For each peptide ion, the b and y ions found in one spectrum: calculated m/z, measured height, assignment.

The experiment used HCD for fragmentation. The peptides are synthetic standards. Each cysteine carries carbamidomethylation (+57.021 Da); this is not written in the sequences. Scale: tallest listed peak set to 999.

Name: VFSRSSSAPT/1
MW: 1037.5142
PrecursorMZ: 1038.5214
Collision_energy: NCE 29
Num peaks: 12
217.118 410 y2
247.144 160 b2
288.155 60 y3
334.176 80 b3
490.277 959 b4
577.309 300 b5
664.341 210 b6
705.353 100 y7
751.373 400 b7
792.385 240 y8
822.410 999 b8
919.463 350 b9

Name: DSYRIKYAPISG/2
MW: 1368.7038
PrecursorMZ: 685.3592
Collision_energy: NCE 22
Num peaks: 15
163.071 20 y2
373.208 390 y4
444.245 140 y5
499.259 30 b8²⁺
522.231 40 b4
547.785 130 b9²⁺
604.327 999 b10²⁺
607.309 80 y6
627.846 390 y11²⁺
635.315 70 b5
647.843 370 b11²⁺
735.404 30 y7
763.410 130 b6
926.473 160 b7
997.510 450 b8

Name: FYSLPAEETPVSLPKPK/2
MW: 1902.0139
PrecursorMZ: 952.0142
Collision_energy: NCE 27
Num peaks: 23
244.166 130 y2
311.139 270 b2
372.261 10 y3
398.171 539 b3
469.313 220 y4
511.255 50 b4
582.397 40 y5
612.845 10 y11²⁺
669.429 90 y6
696.890 719 y13²⁺
753.432 130 y14²⁺
796.948 110 y15²⁺
808.388 20 b7
865.551 230 y8
878.480 20 y16²⁺
966.598 120 y9
1038.478 20 b9
1095.641 110 y10
1224.683 90 y11
1295.721 90 y12
1392.773 999 y13
1505.857 20 y14
1592.889 50 y15

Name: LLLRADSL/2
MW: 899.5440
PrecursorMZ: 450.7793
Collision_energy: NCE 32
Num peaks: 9
132.102 170 y1
219.134 70 y2
227.175 120 b2
496.361 30 b4
561.299 170 y5
674.383 999 y6
682.425 190 b6
769.457 160 b7
787.467 390 y7

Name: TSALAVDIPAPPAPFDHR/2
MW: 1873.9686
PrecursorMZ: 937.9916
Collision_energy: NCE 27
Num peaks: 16
260.124 70 b3
312.178 190 y2
373.208 40 b4
444.245 100 b5
543.314 70 b6
658.341 170 b7
671.326 90 y5
771.425 90 b8
839.416 40 y7
936.469 220 y8
1007.506 50 y9
1104.558 999 y10
1217.643 90 y11
1332.670 190 y12
1431.738 80 y13
1502.775 40 y14

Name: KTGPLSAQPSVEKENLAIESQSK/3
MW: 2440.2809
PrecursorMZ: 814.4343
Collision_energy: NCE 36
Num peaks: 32
147.113 291 y1
230.150 187 b2
234.145 687 y2
287.171 83 b3
328.192 62 b7²⁺
346.185 42 y6²⁺
362.203 187 y3
438.245 62 y8²⁺
449.235 832 y4
578.278 687 y5
584.340 208 b6
623.836 167 y11²⁺
655.377 312 b7
691.362 520 y6
726.888 146 b14²⁺
762.399 729 y7
781.407 62 y14²⁺
783.436 999 b8
783.910 146 b15²⁺
829.933 167 y15²⁺
875.483 271 y8
967.521 229 b10
972.997 62 y18²⁺
989.526 375 y9
1066.589 250 b11
1106.576 62 y21²⁺
1118.569 416 y10
1195.632 312 b12
1246.664 229 y11
1323.727 62 b13
1375.706 187 y12
1658.859 250 y15

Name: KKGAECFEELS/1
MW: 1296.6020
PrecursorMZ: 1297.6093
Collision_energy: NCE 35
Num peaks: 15
219.134 30 y2
257.197 390 b2
314.219 50 b3
385.256 220 b4
477.219 20 y4
514.298 669 b5
624.288 10 y5
674.329 500 b6
784.318 20 y6
821.397 569 b7
950.440 719 b8
1041.419 20 y9
1079.483 869 b9
1169.514 250 y10
1192.567 999 b10

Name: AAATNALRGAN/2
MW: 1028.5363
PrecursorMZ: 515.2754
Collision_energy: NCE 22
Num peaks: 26
133.061 689 y1
143.081 779 b2
204.098 50 y2
214.119 739 b3
261.119 320 y3
315.166 569 b4
358.196 30 y7²⁺
385.219 90 b8²⁺
408.720 370 y8²⁺
413.730 539 b9²⁺
417.220 529 y4
429.209 190 b5
444.238 999 y9²⁺
449.249 849 b10²⁺
479.757 150 y10²⁺
500.246 310 b6
530.305 849 y5
601.342 619 y6
613.330 120 b7
715.385 929 y7
769.432 420 b8
816.432 799 y8
826.453 120 b9
887.469 589 y9
897.490 400 b10
958.506 30 y10

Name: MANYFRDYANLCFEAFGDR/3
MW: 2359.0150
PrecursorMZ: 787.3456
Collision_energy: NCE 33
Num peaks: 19
175.119 500 y1
203.085 150 b2
317.128 180 b3
347.167 170 y3
494.236 210 y4
565.273 709 y5
694.315 649 y6
841.384 999 y7
898.388 140 b7
940.923 140 y15²⁺
1001.415 829 y8
1022.455 90 y16²⁺
1079.476 210 y17²⁺
1114.499 140 y9
1114.995 170 y18²⁺
1132.488 330 b9
1228.542 70 y10
1246.531 420 b10
1359.615 180 b11

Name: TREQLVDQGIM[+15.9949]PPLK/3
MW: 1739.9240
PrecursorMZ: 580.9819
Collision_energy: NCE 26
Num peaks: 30
147.113 30 y1
258.132 40 b4²⁺
258.156 20 b2
301.173 60 y5²⁺
314.674 180 b5²⁺
357.250 30 y3
357.715 30 y6²⁺
364.208 100 b6²⁺
387.199 20 b3
421.722 100 b7²⁺
450.255 60 y8²⁺
454.302 500 y4
485.751 30 b8²⁺
507.768 60 y9²⁺
514.262 110 b9²⁺
515.257 340 b4
557.302 20 y10²⁺
601.338 400 y5
628.341 999 b5
644.322 10 b11²⁺
714.422 180 y6
727.410 519 b6
771.443 649 y7
842.437 230 b7
899.502 120 y8
970.495 40 b8
1014.529 310 y9
1027.517 90 b9
1113.597 20 y10
1140.601 10 b10

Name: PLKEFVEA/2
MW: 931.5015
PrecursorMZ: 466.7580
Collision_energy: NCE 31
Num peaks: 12
211.144 444 b2
219.098 407 y2
308.179 185 b5²⁺
339.239 444 b3
357.713 259 b6²⁺
422.234 222 b7²⁺
468.282 703 b4
615.350 777 b5
714.419 999 b6
722.372 592 y6
835.456 370 y7
843.461 148 b7

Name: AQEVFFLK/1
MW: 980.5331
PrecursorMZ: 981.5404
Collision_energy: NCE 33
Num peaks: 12
147.113 190 y1
200.103 539 b2
260.197 280 y2
329.146 999 b3
407.265 500 y3
428.214 490 b4
554.334 679 y4
575.282 330 b5
653.402 230 y5
722.351 200 b6
782.445 110 y6
835.435 60 b7

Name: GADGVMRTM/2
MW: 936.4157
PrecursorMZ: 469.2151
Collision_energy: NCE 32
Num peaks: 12
129.066 320 b2
150.058 140 y1
244.093 110 b3
251.106 40 y2
301.114 80 b4
400.183 10 b5
407.207 240 y3
538.248 999 y4
637.316 200 y5
687.324 30 b7
694.337 669 y6
809.364 569 y7

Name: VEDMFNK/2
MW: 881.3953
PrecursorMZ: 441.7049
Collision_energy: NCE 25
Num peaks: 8
147.113 30 y1
229.118 390 b2
261.156 110 y2
344.145 70 b3
408.224 110 y3
539.265 130 y4
654.292 999 y5
783.334 669 y6